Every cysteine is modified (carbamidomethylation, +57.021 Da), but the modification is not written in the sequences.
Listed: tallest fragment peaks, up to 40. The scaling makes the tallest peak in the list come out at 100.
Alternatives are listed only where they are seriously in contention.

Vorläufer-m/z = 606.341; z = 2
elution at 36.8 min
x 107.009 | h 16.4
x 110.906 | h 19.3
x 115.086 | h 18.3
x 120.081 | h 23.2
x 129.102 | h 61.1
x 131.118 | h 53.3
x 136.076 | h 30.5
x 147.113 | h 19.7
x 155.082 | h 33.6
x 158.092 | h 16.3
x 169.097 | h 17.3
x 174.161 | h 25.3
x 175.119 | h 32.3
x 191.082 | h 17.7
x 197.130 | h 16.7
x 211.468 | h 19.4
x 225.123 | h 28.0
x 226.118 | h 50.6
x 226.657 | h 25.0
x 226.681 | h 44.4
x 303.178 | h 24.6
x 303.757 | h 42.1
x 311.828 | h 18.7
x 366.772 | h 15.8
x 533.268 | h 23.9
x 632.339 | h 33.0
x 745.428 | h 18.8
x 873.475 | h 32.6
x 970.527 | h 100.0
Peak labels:
| m/z | ion |
|---|---|
| 158.092 | y1-NH3+ |
| 175.119 | y1+ |
| 225.123 | b2-NH3+ |
| 226.118 | internal PGA |
| 303.178 | y3+ |
| 533.268 | y5+ |
| 632.339 | y6+ |
| 745.428 | y7+ |
| 873.475 | y9+ |
| 970.527 | y10+ |
Top hit: LQPGALVTEGAR
Confidence: 99%
Close rivals: n/a
Elemental formula: C52H90N16O17
Calculated mass: 1210.6670 Da
Bond coverage: 7 of 11
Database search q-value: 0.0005
Protein: Probable isoaspartyl peptidase/L-asparaginase CG7860 (CG7860, Q9VXT7)
Location: 139-150
Taxon: Drosophila melanogaster
Precursor neutral mass: 1210.667 Da

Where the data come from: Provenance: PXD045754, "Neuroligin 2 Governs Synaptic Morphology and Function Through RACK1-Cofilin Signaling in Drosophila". In terms of species, the sample is from Drosophila melanogaster. The protein sample was treated with trypsin for digestion. Mass spectrometer Q Exactive, fragmentation HCD.